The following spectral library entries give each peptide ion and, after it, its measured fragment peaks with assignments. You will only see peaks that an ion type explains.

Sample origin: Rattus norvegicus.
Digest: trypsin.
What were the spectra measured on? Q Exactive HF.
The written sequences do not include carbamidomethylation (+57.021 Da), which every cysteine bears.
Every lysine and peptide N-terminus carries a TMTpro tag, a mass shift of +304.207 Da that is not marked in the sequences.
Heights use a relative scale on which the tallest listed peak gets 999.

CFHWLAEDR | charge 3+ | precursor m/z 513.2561
110.071 999 imm H
120.081 216 imm F
158.092 61 y1-NH3
159.092 352 imm W
175.119 313 y1
273.120 68 y2-NH3
290.146 177 y2
305.215 69 tag ion
324.146 30 internal HW
419.189 40 y3
437.250 55 a1
465.245 419 b1
473.199 33 y4-NH3
490.226 241 y4
584.319 211 a2
603.310 499 y5
612.314 447 b2
721.378 538 a3
749.372 376 b3
772.363 39 y6-NH3
789.389 620 y6
907.456 39 a4
926.448 154 y7
935.452 65 b4
1073.517 81 y8
1537.752 32 parent
Match probability: 99%